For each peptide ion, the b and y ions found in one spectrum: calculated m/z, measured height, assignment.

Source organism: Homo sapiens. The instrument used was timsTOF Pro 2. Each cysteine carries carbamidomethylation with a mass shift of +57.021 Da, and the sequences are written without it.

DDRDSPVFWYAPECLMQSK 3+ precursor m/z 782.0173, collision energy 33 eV
295.114 999 b5 2+
496.731 602 y8 2+
502.189 975 b4
613.781 509 y10 2+
641.280 588 b10 2+
676.799 470 b11 2+
785.342 632 b7
932.411 548 b8
992.454 250 y8
1063.491 235 y9
1281.553 269 b10

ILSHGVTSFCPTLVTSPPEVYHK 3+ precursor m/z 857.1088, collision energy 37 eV
435.229 999 y7 2+
478.745 894 y8 2+
551.771 862 b10 2+
707.363 564 b13 2+
708.404 669 b7
756.898 999 b14 2+
772.399 596 y6
807.421 862 b15 2+
869.452 830 y7
942.504 419 b9
956.484 427 y8
1012.512 516 b19 2+
1057.531 749 y9
1102.535 926 b10
1143.577 765 b21 2+
1156.600 524 y10
1300.635 258 b12

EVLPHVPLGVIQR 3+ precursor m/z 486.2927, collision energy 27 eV
229.118 654 b2
391.748 621 y7 2+
416.262 906 y3
439.255 609 b4
509.811 971 y9 2+
515.330 524 y4
558.338 447 y10 2+
572.352 772 y5
576.314 341 b5
675.382 727 b6
685.436 288 y6
782.488 999 y7
881.557 455 y8
942.541 540 b9
1018.616 179 y9
1115.668 309 y10

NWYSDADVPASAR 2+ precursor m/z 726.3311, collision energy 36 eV
246.156 138 y2
301.130 408 b2
333.188 72 y3
404.225 131 y4
464.193 612 b3
501.278 921 y5
551.225 176 b4
600.346 819 y6
666.252 107 b5
715.373 735 y7
737.289 94 b6
786.410 816 y8
852.316 77 b7
901.437 542 y9
951.384 157 b8
988.469 999 y10
1151.533 794 y11
1206.506 53 b11
1337.612 74 y12

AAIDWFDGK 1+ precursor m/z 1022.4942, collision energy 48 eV
371.193 999 b4
557.272 313 b5
652.309 290 y5
704.340 663 b6
767.336 663 y6
880.420 502 y7

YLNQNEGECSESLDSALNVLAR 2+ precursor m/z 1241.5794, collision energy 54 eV
359.240 999 y3
458.309 400 y4
519.256 382 b4
572.352 605 y5
633.299 740 b5
685.436 264 y6
756.473 311 y7
762.342 241 b6
843.505 646 y8
948.406 323 b8
958.532 535 y9
1071.616 364 y10
1108.436 370 b9
1158.648 341 y11
1374.722 235 y13

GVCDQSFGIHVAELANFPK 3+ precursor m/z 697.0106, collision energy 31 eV
317.128 271 b3
391.234 369 y3
505.277 238 y4
563.306 89 y10 2+
576.314 397 y5
648.359 630 y12 2+
721.893 527 y13 2+
765.409 602 y14 2+
829.438 948 y15 2+
886.952 210 y16 2+
889.478 999 y8
966.967 434 y17 2+

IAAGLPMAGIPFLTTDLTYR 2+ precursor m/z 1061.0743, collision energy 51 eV
313.187 909 b4
426.271 888 b5
439.230 708 y3
552.314 229 y4
654.364 493 b7
725.401 652 b8
768.389 166 y6
782.423 812 b9
869.436 999 y7
895.507 888 b10
982.520 742 y8
1226.642 888 y10
1339.726 597 y11
1467.784 465 y13